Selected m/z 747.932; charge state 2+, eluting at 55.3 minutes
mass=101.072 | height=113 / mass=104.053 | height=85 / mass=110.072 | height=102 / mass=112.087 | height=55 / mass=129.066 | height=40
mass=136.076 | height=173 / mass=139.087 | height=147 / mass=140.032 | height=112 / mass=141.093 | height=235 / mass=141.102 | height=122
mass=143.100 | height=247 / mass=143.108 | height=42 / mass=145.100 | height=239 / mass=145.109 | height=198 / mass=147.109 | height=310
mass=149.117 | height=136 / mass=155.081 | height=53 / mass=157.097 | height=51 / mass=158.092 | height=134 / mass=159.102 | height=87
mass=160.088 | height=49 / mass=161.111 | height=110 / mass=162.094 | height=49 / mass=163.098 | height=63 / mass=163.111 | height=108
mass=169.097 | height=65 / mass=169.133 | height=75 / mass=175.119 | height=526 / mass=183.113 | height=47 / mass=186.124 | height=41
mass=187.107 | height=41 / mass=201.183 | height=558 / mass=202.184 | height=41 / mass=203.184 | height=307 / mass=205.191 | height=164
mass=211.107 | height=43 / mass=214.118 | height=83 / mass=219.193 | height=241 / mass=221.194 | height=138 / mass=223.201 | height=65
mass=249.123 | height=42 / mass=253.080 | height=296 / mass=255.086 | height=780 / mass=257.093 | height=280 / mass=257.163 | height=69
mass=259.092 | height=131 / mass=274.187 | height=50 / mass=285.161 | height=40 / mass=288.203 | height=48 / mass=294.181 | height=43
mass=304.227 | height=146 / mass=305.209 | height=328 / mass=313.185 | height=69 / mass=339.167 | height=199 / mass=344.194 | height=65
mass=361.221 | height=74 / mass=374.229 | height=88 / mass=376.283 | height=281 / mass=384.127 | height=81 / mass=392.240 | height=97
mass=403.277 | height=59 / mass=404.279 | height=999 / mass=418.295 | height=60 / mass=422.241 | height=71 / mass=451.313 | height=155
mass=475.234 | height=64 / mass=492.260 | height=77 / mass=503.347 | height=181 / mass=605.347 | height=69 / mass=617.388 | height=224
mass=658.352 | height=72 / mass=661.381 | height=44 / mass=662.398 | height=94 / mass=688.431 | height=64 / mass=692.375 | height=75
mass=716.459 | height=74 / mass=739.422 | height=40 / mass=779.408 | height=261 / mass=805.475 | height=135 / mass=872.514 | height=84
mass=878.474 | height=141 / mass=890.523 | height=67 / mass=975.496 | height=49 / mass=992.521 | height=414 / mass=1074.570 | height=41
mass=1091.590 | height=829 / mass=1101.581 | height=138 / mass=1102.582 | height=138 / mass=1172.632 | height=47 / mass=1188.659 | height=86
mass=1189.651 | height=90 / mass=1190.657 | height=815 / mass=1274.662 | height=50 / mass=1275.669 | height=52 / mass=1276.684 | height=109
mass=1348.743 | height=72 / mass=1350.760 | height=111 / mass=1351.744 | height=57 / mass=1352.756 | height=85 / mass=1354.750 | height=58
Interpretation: [iTRAQ8plex]-VVNVSSIMSVR [confident]
Modified residues: an iTRAQ 8-plex tag on the N-terminus
Molecular formula: C57[13C]7H115N18[15N]O19S
Calculated monoisotopic mass: 1493.8543 Da
Matched intensity: 34%
Source protein: Carbonyl reductase [NADPH] 1 (CBR1, P16152)
Species: Homo sapiens
Observed mass: 1493.849 Da
Ion assignments: 104.053: immonium M; 112.087: immonium R-NH3; 158.092: y1-NH3; 175.119: y1; 257.163: y2-NH3; 274.187: y2; 313.185: internal VNV; 344.194: y3-NH3; 361.221: y3; 376.283: a1; 404.279: b1; 475.234: y4-NH3; 492.260: y4; 503.347: b2; 605.347: y5; 617.388: b3; 692.375: y6; 716.459: b4; 739.422: precursor-NH3++; 779.408: y7; 872.514: b6-H2O; 878.474: y8; 890.523: b6; 975.496: y9-NH3; 992.521: y9; 1074.570: y10-NH3; 1091.590: y10

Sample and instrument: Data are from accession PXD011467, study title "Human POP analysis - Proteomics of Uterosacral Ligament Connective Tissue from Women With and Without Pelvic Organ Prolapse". The sample was sourced from Homo sapiens. Experimental condition: material: uterosacral ligament connective tissue. Enzymatic digestion was performed using trypsin. Measurements were performed with Q Exactive as the instrument.